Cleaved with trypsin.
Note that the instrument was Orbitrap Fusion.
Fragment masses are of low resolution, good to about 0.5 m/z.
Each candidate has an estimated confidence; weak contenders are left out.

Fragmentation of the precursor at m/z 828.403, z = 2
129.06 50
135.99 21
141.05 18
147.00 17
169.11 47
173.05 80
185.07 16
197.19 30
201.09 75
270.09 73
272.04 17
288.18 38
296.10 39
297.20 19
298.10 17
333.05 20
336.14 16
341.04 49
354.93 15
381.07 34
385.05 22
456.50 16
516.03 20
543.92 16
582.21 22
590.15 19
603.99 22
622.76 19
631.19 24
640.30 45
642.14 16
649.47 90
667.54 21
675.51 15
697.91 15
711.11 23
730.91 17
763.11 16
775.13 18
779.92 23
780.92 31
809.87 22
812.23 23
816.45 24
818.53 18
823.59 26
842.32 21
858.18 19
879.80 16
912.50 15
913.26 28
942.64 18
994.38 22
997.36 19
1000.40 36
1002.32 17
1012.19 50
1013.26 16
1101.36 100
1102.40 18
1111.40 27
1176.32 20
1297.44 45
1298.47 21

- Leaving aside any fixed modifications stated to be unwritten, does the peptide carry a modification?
  Yes. Mods: carbamidomethylation on C15.

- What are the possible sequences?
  {"SISAPVTSTTATTMC(cam)K": "firm"}

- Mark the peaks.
  129.06 [y1-H2O], 147.00 [y1], 173.05 [a2], 201.09 [b2], 270.09 [b3-H2O], 288.18 [b3], 341.04 [b4-H2O], 640.30 [y5], 649.47 [y12++], 711.11 [y6], 812.23 [y7], 913.26 [y8], 1000.40 [y9], 1101.36 [y10], 1102.40 [y10 isotope], 1297.44 [y12], 1298.47 [y12 isotope]

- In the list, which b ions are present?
  b2 and b3.

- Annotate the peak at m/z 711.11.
  mz=711.11; ion=y6; description=the last 6 residues (ATTMCK), charge 1+

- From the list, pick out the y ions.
  y1, y5, y6, y7, y8, y9, y10 and y12.